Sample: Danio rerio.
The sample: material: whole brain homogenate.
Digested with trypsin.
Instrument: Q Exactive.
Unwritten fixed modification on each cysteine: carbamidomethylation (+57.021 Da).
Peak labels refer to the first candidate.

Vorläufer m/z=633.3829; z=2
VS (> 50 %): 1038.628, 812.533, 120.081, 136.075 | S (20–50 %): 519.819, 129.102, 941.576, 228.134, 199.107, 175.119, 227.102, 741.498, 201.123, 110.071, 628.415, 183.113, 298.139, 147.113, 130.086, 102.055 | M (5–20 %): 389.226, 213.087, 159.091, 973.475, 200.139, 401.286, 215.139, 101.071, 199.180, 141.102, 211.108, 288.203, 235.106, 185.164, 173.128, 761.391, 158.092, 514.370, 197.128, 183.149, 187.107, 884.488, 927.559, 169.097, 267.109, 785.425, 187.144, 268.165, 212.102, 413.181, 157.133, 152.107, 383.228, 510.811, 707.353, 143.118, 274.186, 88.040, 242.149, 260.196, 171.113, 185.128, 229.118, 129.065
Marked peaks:
y1 +R	175.119
y2 +I	288.203
y3 +L	401.286
y4 +L	514.370
y5 +N	628.415
y6 +L	741.498
y7 +A	812.533
y8 +E	941.576
y9 +P	1038.628
y9++	519.819
b2 +IN	228.134
y1-NH3	158.092
y9-H2O++	510.811
b2-NH3	211.108
a2	200.139
PEA internal	298.139
imm. E	102.055
ID: INPEALNLLIR
Confidence in the match: 99%
Modified residues: none
Formula: C57H100N16O16
Monoisotopic mass: 1264.7503 Da
Explained intensity: 41%
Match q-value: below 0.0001
From protein: Lon protease homolog, mitochondrial (lonp1, A0A0R4IH79)
Position in protein: 705-715
Organism: Danio rerio
Stretches of unproven order: I1-N2